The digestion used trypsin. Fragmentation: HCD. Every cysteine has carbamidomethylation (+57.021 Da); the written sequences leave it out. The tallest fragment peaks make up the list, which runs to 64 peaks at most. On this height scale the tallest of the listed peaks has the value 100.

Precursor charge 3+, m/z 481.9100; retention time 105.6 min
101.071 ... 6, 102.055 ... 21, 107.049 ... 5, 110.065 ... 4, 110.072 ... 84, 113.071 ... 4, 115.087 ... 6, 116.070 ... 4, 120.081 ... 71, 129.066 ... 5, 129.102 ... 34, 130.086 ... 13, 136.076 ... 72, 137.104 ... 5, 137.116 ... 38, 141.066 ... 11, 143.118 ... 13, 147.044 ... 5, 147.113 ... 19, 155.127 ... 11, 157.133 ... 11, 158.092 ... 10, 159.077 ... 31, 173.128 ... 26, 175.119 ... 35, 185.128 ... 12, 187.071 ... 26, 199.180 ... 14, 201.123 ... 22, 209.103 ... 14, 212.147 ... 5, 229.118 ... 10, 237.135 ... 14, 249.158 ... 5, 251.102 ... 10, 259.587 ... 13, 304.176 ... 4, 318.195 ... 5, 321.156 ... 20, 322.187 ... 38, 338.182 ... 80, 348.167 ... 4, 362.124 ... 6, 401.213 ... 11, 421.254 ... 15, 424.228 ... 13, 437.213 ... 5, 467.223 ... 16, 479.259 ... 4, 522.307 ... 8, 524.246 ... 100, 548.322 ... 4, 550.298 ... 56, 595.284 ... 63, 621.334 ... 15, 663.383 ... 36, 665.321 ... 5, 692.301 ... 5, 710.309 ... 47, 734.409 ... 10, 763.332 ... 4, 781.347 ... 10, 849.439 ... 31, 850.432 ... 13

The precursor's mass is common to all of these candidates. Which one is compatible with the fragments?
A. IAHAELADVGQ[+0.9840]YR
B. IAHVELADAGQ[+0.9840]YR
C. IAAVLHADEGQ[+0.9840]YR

Choice B (IAHVELADAGQ[+0.9840]YR). b and y ions matched to peaks: 6 for A, 13 for B and 5 for C.

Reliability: 99%
Matched peaks: internal-AG-CO (101.071); imm. E (102.055); imm. H (110.072); internal-AG (129.066); imm. Y (136.076); a2 (157.133); y1-NH3 (158.092); internal-AD-CO (159.077); y1 (175.119); b2 (185.128); internal-AD (187.071); internal-VE-CO (201.123); internal-AH (209.103); internal-VE (229.118); internal-HV (237.135); b3-H2O (304.176); y2-NH3 (321.156); b3 (322.187); y2 (338.182); b4 (421.254); internal-AHVE (437.213); y3 (467.223); internal-HVEL (479.259); y4 (524.246); b5 (550.298); y5 (595.284); b6 (663.383); y6-H2O (692.301); y6 (710.309); y7-H2O (763.332); y7 (781.347); b8 (849.439)